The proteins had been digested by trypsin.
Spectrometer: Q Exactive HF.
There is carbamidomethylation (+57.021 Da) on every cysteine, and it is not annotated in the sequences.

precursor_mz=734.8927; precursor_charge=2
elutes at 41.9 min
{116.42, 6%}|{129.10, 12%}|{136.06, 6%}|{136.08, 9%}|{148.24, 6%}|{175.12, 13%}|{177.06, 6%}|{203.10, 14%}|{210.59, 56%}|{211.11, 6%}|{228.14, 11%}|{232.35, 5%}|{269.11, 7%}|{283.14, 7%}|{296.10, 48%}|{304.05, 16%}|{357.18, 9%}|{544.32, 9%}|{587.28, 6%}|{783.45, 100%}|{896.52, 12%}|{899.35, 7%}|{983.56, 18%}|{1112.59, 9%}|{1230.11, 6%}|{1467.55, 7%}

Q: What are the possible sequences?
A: LNEESLPAAGGVVGR
Reliability: almost certain

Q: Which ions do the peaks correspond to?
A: 175.12 [y1]; 211.11 [b2-NH3]; 228.14 [b2]; 357.18 [b3]; 544.32 [y6]; 783.45 [y9]; 896.52 [y10]; 983.56 [y11]; 1112.59 [y12]

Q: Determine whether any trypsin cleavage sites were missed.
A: There are none.